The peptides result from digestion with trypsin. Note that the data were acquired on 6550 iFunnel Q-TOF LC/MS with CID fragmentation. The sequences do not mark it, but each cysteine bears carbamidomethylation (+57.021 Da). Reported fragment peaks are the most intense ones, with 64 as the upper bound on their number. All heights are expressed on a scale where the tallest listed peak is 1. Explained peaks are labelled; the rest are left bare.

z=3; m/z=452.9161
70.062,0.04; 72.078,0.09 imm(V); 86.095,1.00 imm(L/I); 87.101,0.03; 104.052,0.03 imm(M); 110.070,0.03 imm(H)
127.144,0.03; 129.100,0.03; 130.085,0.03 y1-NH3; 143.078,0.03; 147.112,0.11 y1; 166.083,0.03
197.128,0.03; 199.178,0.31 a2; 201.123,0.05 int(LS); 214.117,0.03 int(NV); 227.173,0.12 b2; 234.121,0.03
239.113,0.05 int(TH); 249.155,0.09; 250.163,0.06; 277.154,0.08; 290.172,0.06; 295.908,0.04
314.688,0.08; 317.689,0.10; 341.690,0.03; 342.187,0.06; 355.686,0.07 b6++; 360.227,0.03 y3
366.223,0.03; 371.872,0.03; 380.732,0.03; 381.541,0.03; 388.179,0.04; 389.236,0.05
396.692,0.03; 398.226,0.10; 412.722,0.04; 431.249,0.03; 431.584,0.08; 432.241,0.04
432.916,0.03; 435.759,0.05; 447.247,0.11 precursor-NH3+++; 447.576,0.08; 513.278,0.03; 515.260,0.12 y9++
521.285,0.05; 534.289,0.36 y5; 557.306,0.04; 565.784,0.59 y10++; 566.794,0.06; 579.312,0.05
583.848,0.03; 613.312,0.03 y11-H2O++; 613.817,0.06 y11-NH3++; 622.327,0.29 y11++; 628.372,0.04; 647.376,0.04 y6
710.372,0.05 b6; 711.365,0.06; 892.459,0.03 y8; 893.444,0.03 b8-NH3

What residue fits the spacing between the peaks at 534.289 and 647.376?
The step is 113.087; leucine or isoleucine (L/I) has residue mass 113.084 and matches it.

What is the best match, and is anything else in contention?
#1 LLTHNMLSSNVK: 0.99

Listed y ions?
y1, y3, y5, y6, y8, y9, y10 and y11.

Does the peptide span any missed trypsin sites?
Missed sites: 0.